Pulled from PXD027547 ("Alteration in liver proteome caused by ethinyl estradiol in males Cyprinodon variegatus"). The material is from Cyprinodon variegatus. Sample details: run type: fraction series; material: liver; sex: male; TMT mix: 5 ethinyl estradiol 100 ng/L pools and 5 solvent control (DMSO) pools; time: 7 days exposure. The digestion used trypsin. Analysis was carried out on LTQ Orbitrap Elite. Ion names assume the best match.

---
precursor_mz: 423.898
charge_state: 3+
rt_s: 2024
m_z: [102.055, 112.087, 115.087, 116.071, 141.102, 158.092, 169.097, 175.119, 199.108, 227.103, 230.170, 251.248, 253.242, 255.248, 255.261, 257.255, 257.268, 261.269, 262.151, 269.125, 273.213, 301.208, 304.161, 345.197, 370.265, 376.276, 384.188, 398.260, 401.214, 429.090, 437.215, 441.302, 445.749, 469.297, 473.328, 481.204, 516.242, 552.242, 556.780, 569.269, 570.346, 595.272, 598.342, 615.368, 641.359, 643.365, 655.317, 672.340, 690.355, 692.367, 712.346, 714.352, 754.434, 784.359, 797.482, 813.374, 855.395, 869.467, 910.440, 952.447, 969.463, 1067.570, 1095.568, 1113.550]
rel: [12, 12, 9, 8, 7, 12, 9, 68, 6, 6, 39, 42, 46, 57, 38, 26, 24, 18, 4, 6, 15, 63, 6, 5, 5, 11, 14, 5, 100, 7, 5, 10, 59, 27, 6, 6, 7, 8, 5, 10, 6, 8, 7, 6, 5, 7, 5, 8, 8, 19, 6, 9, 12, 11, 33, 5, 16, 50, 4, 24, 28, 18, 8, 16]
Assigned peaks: [(102.055, "immonium E"), (112.087, "immonium R-NH3"), (141.102, "internal PA-CO"), (158.092, "y1-NH3"), (169.097, "internal PA"), (175.119, "y1"), (199.108, "internal PE-CO"), (227.103, "internal PE"), (230.170, "tag ion"), (273.213, "a1"), (301.208, "b1"), (304.161, "y2"), (370.265, "a2"), (384.188, "y3-NH3"), (398.260, "b2"), (401.214, "y3"), (441.302, "a3"), (469.297, "b3"), (516.242, "y4"), (569.269, "internal PAERD"), (570.346, "a4"), (598.342, "b4"), (655.317, "y5-NH3"), (672.340, "y5"), (754.434, "b5"), (784.359, "y6-NH3"), (855.395, "y7-NH3"), (869.467, "b6"), (952.447, "y8-NH3"), (1067.570, "a8"), (1095.568, "b8")]
Best hit: (+229.16)-APAERDPER (very strong, 99%)
Chemical formula: C50[13C]4H89N16[15N]O18
Calculated mass: 1268.6676 Da
Explained intensity: 52%
Cleavages seen: 8 of 8
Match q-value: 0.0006
Source protein: OCIA domain-containing protein 1 (OCIAD1, A0A3Q2EFX9)
Location: 223-231
Protein's organism: Cyprinodon variegatus
Order not shown by the fragments: none